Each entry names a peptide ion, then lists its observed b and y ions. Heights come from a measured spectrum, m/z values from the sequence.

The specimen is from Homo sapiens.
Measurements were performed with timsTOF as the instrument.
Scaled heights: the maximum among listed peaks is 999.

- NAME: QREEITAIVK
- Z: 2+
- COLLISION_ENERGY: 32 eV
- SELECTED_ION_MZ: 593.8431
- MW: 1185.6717
ProductMz,Rel. Int.,label
246.181,680,y2
359.265,280,y3
430.302,346,y4
531.350,412,y5
543.252,395,b4
644.434,329,y6
656.336,263,b5
757.384,225,b6
828.421,999,b7
902.519,351,y8
941.505,895,b8
1040.573,577,b9
END

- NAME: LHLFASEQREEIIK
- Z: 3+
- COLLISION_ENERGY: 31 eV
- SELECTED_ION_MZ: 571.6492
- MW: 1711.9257
ProductMz,Rel. Int.,label
251.150,999,b2
260.197,681,y2
316.187,428,y5++
364.234,567,b3
394.237,219,y6++
458.267,780,y7++
522.788,477,y8++
566.304,278,y9++
582.340,318,b5
601.822,268,y10++
631.366,383,y5
670.833,636,b11++
675.357,964,y11++
727.375,348,b12++
731.899,969,y12++
783.917,308,b13++
787.467,194,y6
798.414,597,b7
800.428,557,y13++
915.526,636,y7
1044.568,159,y8
1131.600,259,y9
1202.638,259,y10
1340.659,214,b11
1349.706,214,y11
END

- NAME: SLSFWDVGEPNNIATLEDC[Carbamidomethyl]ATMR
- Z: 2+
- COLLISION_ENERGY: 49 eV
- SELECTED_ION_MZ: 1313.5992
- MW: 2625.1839
ProductMz,Rel. Int.,label
407.207,250,y3
435.224,943,b4
478.244,444,y4
621.303,453,b5
638.275,416,y5
736.330,749,b6
753.302,462,y6
835.398,574,b7
882.344,684,y7
892.420,462,b8
995.428,481,y8
1021.463,999,b9
1096.476,712,y9
1167.513,675,y10
1280.597,629,y11
1346.601,721,b12
1394.640,426,y12
1459.685,407,b13
1530.722,389,b14
1605.736,694,y14
1631.770,213,b15
END

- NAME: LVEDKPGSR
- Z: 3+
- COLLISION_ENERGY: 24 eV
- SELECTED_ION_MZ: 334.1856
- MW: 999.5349
ProductMz,Rel. Int.,label
319.172,233,y3
394.698,403,y7++
416.225,999,y4
444.233,468,y8++
544.320,190,y5
659.347,373,y6
788.390,193,y7
END

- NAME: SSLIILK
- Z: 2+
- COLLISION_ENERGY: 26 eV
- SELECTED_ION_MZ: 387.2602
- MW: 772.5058
ProductMz,Rel. Int.,label
260.197,300,y2
288.155,247,b3
373.281,612,y3
401.239,414,b4
486.365,600,y4
599.449,999,y5
686.481,300,y6
END

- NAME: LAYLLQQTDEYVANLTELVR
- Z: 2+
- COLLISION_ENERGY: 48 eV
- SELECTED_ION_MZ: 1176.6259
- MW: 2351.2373
ProductMz,Rel. Int.,label
274.187,411,y2
348.192,424,b3
387.271,639,y3
461.276,999,b4
516.314,512,y4
574.360,500,b5
617.362,316,y5
702.419,392,b6
730.446,310,y6
830.477,411,b7
844.489,588,y7
915.526,303,y8
931.525,411,b8
1014.594,303,y9
1046.552,291,b9
1175.594,234,b10
1177.658,866,y10
1306.700,303,y11
1421.727,569,y12
1437.726,341,b12
1508.763,329,b13
END